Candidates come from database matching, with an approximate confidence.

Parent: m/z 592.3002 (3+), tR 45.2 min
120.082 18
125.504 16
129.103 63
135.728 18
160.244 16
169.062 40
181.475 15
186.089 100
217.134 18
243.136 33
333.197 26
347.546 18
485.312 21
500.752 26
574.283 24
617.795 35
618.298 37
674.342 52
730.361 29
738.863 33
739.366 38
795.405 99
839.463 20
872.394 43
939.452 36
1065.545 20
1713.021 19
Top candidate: GQLELSFKDGETHWK, 99%
Molecular formula: C80H119N21O25
Monoisotopic mass: 1773.8686 Da
Precursor error: +5.7 ppm
Protein match: Dissimilatory sulfite reductase alpha subunit (SAMN02745219_00872, A0A1M6D9M2)
Neutral mass: 1773.879 Da
Order not shown by the fragments: G1-Q2, D9-H13, W14-K15
Peak identities:
- 120.082: F immonium
- 129.103: y1-H2O
- 169.062: b2-NH3
- 186.089: b2
- 243.136: int. LE
- 333.197: y2
- 500.752: y8 2+
- 574.283: y9 2+
- 617.795: y10 2+
- 618.298: y10 2+ 13C
- 674.342: y11 2+
- 738.863: y12 2+
- 739.366: y12 2+ 13C
- 795.405: y13 2+
- 872.394: y7

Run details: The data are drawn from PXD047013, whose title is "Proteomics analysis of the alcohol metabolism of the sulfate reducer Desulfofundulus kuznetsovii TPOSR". Sample: Desulfofundulus sp. TPOSR. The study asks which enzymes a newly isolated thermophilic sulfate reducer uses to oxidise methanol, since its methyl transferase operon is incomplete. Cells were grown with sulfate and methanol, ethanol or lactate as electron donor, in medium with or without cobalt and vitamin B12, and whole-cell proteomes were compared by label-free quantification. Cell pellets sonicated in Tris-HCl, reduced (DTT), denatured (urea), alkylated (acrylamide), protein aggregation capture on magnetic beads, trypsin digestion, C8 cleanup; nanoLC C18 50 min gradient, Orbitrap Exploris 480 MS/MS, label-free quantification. Sample conditions: strain: TPOSR (DSM 110707); genome: GCF_011393055.1; material: cells; treatment: methanol (20 mM) as electron donor; time: mid-exponential phase. The protease used was trypsin. These are HCD spectra acquired on Orbitrap Exploris 480.